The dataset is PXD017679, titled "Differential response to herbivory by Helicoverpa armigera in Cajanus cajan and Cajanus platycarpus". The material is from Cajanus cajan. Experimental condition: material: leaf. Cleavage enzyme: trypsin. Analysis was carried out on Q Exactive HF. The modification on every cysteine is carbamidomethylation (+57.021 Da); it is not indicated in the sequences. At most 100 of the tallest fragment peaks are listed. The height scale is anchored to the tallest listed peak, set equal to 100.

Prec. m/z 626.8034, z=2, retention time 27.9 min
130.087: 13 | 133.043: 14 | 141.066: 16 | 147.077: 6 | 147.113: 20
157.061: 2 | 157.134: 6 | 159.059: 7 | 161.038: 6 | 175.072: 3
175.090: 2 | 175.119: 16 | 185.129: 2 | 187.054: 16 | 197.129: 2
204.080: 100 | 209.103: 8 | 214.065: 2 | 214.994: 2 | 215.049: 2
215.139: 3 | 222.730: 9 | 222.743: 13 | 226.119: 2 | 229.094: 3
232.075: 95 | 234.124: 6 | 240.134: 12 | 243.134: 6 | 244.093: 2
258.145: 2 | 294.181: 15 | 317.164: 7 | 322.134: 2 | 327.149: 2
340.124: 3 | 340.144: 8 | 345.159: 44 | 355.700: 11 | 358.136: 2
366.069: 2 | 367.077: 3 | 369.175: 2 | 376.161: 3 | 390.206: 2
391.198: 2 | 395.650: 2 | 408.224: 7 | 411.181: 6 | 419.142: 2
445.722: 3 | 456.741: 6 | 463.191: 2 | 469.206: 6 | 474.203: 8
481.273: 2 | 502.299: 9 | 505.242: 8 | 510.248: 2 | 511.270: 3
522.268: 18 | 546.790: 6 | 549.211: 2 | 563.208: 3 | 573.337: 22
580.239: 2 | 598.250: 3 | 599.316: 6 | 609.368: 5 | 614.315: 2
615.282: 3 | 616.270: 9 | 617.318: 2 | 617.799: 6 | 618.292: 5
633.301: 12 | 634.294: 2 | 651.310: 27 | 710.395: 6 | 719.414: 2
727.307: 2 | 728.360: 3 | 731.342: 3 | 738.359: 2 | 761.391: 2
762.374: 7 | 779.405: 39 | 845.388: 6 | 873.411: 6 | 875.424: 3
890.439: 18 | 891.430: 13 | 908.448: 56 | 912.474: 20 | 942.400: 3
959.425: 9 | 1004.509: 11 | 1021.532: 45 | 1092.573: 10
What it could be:
1) CAIEKENNFK: 99%
Modifications: only the fixed ones
Monoisotopic mass: 1251.5918 Da
Error: +0.4 ppm
Intensity explained: 71%
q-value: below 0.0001
Protein match: Catalase (KK1_030561, A0A151RZ96)
Species: Cajanus cajan
Residues whose order the peaks leave open: none
Fragment assignments: y1-NH3 130.09; a1 133.04; y1 147.11; int(AI-CO) 157.13; int(AI) 185.13; a2 204.08; b2-H2O 214.07; int(IE-CO) 215.14; int(NN) 229.09; b2 232.08; int(EK-H2O) 240.13; int(IE) 243.13; int(EN) 244.09; int(EK) 258.15; y2 294.18; a3 317.16; b3-H2O 327.15; int(ENN-H2O) 340.12; b3 345.16; int(ENN) 358.14; int(NNF) 376.16; y6^2+ 390.21; y3-NH3 391.20; y3 408.22; y7-H2O^2+ 445.72; b4 474.20; y4-NH3 505.24; y8^2+ 511.27; y4 522.27; y9^2+ 546.79; prec-H2O^2+ 617.80; prec-NH3^2+ 618.29; y5-H2O 633.30; y5 651.31; b6 731.34; y6-H2O 761.39; y6-NH3 762.37; y6 779.41; b7 845.39; y7-H2O 890.44; y7-NH3 891.43; y7 908.45; b8-NH3 942.40; b8 959.43; y8-NH3 1004.51; y8 1021.53; y9 1092.57